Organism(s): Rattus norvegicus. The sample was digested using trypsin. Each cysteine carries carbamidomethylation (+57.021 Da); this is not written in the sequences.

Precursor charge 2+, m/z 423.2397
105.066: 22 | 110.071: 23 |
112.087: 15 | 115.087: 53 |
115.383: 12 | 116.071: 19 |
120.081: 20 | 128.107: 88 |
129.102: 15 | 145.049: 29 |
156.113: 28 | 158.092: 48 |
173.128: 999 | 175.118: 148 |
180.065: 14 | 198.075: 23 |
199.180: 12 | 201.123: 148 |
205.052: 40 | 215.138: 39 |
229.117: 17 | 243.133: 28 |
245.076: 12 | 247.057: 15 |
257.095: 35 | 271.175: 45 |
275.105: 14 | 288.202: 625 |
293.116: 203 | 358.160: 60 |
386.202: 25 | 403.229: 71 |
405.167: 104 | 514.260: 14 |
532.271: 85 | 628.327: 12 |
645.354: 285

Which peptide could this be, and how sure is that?
SILEDLR
Conf.: 0.90

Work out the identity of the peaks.
Imm-R-NH3	112.087
y1-NH3	158.092
a2	173.128
y1	175.118
b2	201.123
internal-LE-CO	215.138
internal-DL	229.117
internal-LE	243.133
internal-ED	245.076
y2-NH3	271.175
y2	288.202
internal-LED	358.160
y3-NH3	386.202
y3	403.229
y4-H2O	514.260
y4	532.271
y5-NH3	628.327
y5	645.354

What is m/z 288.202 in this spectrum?
That's y2 at m/z 288.202, in other words the last 2 residues (LR), charge 1+.

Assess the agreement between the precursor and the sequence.
Theory gives m/z 423.2400; the error is then -0.7 ppm.

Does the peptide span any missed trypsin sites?
Missed cleavages: none.

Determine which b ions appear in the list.
b2.